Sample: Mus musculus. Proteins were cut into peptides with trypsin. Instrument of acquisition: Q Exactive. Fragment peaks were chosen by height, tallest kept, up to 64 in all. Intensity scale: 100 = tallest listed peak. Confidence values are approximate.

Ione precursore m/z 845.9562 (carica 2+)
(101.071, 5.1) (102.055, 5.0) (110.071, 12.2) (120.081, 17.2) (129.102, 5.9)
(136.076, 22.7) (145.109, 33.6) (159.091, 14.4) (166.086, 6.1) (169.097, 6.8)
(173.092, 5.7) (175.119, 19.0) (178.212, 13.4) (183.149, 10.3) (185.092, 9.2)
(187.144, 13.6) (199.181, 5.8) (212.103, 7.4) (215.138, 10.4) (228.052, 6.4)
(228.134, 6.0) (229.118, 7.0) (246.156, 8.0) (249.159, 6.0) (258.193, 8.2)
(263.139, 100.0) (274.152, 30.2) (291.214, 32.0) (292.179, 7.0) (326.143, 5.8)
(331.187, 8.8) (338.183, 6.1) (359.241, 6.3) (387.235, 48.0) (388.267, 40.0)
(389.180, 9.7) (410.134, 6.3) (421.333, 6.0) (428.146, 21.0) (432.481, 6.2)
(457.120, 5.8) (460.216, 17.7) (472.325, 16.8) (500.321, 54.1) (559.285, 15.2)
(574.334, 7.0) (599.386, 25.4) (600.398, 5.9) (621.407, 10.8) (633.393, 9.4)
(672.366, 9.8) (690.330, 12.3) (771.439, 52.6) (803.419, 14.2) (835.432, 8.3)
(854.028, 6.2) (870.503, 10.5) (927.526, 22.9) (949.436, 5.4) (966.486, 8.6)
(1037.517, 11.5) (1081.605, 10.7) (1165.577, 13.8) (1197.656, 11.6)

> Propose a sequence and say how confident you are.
{"[+144.1021]-EILVGDVGATITDPF": 0.99}

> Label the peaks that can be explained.
mz,ion
263.139,y(2)
500.321,b(3)
771.439,b(6)
387.235,b(2)
145.109,tag ion
274.152,b(1)
599.386,b(4)
927.526,b(8)
120.081,imm(F)
472.325,a(3)
187.144,internal TI-CO
1081.605,b(10)-H2O
870.503,b(7)
215.138,internal TI
246.156,a(1)
359.241,a(2)
166.086,y(1)
228.134,internal VGA
173.092,internal AT
102.055,imm(E)

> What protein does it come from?
Destrin (Dstn, Q9R0P5), residues 54 to 68.

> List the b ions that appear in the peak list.
b1, b2, b3, b4, b6, b7 and b8.

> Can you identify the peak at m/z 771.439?
Ion: b(6). m/z: 771.439. Corresponds to the first 6 residues (EILVGD), charge 1+.